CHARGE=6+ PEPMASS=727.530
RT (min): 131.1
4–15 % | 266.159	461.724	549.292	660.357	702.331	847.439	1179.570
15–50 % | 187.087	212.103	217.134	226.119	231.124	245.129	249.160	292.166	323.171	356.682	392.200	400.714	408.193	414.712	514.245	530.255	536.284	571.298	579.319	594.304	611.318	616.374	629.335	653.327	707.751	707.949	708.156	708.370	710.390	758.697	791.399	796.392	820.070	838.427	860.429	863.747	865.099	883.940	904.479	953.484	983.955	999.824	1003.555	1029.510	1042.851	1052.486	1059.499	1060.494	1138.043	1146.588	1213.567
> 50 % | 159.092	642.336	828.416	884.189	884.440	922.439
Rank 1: KHAAYAWPFYKPVDVEALGLHDYC(+57.02)DIIKHPMDMSTIK (0.90)
PTMs: carbamidomethylation on C24
Formula: C201H299N49O54S3
Backbone bonds with an ion: 14 of 36
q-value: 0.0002
Observed mass: 4359.136 Da
Stretches of unproven order: K1-H2, A3-Y5, P8-K11, P12-E16, G19-L20, D22-I27, P30-D32, M33-K37
Peak annotations: 579.32 is y5+; 922.44 is y8+; 461.72 is y8++; 1059.50 is y9+; 530.26 is y9++; 594.30 is y10++; 983.96 is y16++; 1052.49 is y17++; 758.70 is y19+++; 796.39 is y20+++; 820.07 is y21+++; 999.82 is y26+++; 266.16 is b2+; 571.30 is b5+; 642.34 is b6+; 828.42 is b7+; 414.71 is b7++; 408.19 is int(PFY); 536.28 is int(PFYK); 159.09 is immonium W; 1060.49 is y9+ 13C

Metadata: Material from Homo sapiens was analysed. The study asks how PRMT2/4-mediated arginine methylation regulates BRD4 in transcription and DNA repair. Myc-BRD4 expressed in HEK293T cells was immunoprecipitated, gel-separated and digested to map arginine methylation sites by LC-MS/MS. Conditions of this sample: strain: HEK293T; material: Myc-BRD4 immunoprecipitate gel band; genotype: overexpression of Myc-BRD4. The protein sample was treated with trypsin for digestion. Instrument: Orbitrap Fusion Lumos, HCD.